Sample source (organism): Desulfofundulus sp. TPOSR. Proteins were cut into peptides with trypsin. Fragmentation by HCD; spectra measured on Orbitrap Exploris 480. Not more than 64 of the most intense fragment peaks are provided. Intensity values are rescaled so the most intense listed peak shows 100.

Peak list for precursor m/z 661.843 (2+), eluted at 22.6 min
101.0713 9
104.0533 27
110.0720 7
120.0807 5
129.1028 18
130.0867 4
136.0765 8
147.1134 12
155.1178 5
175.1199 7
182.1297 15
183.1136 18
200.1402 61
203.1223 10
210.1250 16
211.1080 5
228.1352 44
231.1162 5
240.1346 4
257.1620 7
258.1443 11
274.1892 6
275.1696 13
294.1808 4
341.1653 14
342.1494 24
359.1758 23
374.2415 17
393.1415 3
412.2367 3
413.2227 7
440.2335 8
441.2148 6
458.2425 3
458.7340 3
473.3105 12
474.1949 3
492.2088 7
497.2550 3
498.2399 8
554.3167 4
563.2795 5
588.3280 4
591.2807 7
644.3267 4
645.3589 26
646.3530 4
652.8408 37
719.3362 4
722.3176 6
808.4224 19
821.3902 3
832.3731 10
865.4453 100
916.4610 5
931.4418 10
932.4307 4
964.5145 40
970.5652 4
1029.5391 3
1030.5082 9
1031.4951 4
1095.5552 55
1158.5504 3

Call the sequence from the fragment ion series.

Given a precursor m/z of 661.843 and a charge of 2+, the neutral mass equals 1321.671 Da.

From the C-terminus, the y series, with water plus one proton (19.018) as its origin:
y1 147.1134: +128.0956 = K
y2 275.1696: +128.0562 = Q
y3 374.2415: +99.0719 = V
y4 473.3105: +99.0690 = V
y6 645.3589: +172.0484 = a gap that could be D + G
y7 808.4224: +163.0635 = Y
y8 865.4453: +57.0229 = G
y9 964.5145: +99.0692 = V
y10 1095.5552: +131.0407 = M
Delta mass, final y ion to intact peptide (MH+): 227.12 = a gap that could be A + R, or L/I + N, or Q + V

Beginning at a proton (1.007), read the b ions from the N-terminus:
b2 228.1352: +227.1279 = a gap that could be A + R, or L/I + N, or Q + V
b3 359.1758: +131.0406 = M
b4 458.2425: +99.0667 = V

Partial sequence: {227.1279}MVGY{172.0484}VVQK.

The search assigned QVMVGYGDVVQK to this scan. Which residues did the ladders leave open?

227.1279: QV, 227.127 by calculation
172.0484: GD, 172.048 by calculation
The whole peptide comes to 1321.670 Da, against 1321.671 measured.

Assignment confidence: confident, 99%
Annotation: 147.1134 (y1), 275.1696 (y2), 374.2415 (y3), 473.3105 (y4), 645.3589 (y6), 808.4224 (y7), 865.4453 (y8), 964.5145 (y9), 1095.5552 (y10), 228.1352 (b2), 359.1758 (b3), 458.2425 (b4), 129.1028 (y1-H2O), 130.0867 (y1-NH3), 257.1620 (y2-H2O), 258.1443 (y2-NH3), 210.1250 (b2-H2O), 211.1080 (b2-NH3), 341.1653 (b3-H2O), 342.1494 (b3-NH3), 440.2335 (b4-H2O), 441.2148 (b4-NH3), 497.2550 (b5-H2O), 498.2399 (b5-NH3), 832.3731 (b8-H2O), 931.4418 (b9-H2O), 932.4307 (b9-NH3), 1030.5082 (b10-H2O), 1031.4951 (b10-NH3), 101.0713 (a1), 200.1402 (a2), 652.8408 (precursor-H2O^2), 203.1223 (int VM-CO), 231.1162 (int VM), 393.1415 (int GYGD), 104.0533 (immonium M), 136.0765 (immonium Y)